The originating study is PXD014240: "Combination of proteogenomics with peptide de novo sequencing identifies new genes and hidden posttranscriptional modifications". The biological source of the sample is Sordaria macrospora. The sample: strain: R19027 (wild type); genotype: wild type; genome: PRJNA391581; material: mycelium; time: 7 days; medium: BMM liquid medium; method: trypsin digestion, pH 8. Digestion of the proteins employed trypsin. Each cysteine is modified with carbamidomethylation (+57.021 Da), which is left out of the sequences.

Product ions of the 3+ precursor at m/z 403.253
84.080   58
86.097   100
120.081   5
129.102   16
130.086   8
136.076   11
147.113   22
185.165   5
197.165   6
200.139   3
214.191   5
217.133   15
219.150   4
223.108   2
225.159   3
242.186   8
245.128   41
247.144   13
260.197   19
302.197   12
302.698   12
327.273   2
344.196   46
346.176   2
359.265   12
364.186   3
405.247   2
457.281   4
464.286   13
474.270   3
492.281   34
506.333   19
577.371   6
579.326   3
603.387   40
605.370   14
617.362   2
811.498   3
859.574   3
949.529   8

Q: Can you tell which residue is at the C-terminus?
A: Lysine, symbol K.

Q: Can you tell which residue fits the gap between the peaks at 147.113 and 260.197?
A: A gap of 113.084 fits leucine or isoleucine (L/I), residue mass 113.084.

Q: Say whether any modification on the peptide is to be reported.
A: Negative.

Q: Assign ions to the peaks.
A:
147.113,y1
260.197,y2
359.265,y3
506.333,y4
603.387,y5
302.197,y5++
242.186,b2
492.281,b4
605.370,b5
129.102,y1-H2O
130.086,y1-NH3
225.159,b2-NH3
474.270,b4-H2O
214.191,a2
464.286,a4
577.371,a5
217.133,int. PF-CO
219.150,int. FV-CO
245.128,int. PF
247.144,int. FV
344.196,int. PFV
346.176,int. LSY-H2O
364.186,int. LSY
457.281,int. LPFV
84.080,imm(K-NH3)
86.097,imm(L/I)
120.081,imm(F)
136.076,imm(Y)

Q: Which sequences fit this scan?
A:
  KLSYLPFVIK, probability 99%

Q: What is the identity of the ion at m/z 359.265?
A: The m/z 359.265 peak is y3, meaning the last 3 residues (VIK), charge 1+.

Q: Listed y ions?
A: y1, y2, y3, y4 and y5.